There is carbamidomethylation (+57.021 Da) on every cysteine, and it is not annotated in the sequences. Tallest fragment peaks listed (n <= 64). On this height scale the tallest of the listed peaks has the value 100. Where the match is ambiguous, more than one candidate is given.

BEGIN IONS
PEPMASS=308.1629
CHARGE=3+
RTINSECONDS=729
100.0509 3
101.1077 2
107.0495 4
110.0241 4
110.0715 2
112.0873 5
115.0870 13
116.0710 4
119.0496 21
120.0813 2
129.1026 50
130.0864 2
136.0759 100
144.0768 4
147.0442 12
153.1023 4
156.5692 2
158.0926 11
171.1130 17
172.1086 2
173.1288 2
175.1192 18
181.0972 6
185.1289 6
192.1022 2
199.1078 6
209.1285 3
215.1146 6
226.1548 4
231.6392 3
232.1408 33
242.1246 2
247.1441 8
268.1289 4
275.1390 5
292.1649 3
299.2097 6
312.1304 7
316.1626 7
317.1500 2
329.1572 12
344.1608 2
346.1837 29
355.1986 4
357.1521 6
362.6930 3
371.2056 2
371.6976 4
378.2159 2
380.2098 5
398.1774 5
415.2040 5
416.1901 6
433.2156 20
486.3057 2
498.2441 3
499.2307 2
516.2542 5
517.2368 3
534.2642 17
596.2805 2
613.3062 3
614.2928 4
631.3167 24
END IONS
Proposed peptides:
* YKPTSNGR 99%
PTMs: none | Molecular formula: C39H63N13O13 | Theoretical neutral mass: 921.4668 Da | Precursor error: +0.0 ppm | Explained intensity: 64% | Bond coverage: 7 of 7 | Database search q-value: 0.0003 | Measured neutral mass: 921.467 Da
Annotated peaks:
mz,ion
101.11,immonium K
112.09,immonium R-NH3
136.08,immonium Y
158.09,y1-NH3
171.11,internal-PT-CO
175.12,y1
181.10,internal-PT-H2O
199.11,internal-PT
215.11,y2-NH3
226.15,internal-KP
232.14,y2
275.14,b2-NH3
292.16,b2
316.16,y6^2
329.16,y3-NH3
346.18,y3
371.21,b3-H2O
371.70,y7-NH3^2
380.21,y7^2
415.20,y4-H2O
416.19,y4-NH3
433.22,y4
516.25,y5-H2O
517.24,y5-NH3
534.26,y5
613.31,y6-H2O
614.29,y6-NH3
631.32,y6

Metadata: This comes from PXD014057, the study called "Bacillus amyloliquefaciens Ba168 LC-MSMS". The analysed material came from Bacillus amyloliquefaciens. Conditions of this sample: strain: Ba168 (CGMCC 6462); material: culture supernatant proteins; medium: inorganic nitrogen medium (glucose, ammonium sulfate); time: 72 h; extract: ammonium sulfate precipitate, tryptic digest. The proteins underwent trypsin digestion. Instrument for these spectra: Q Exactive.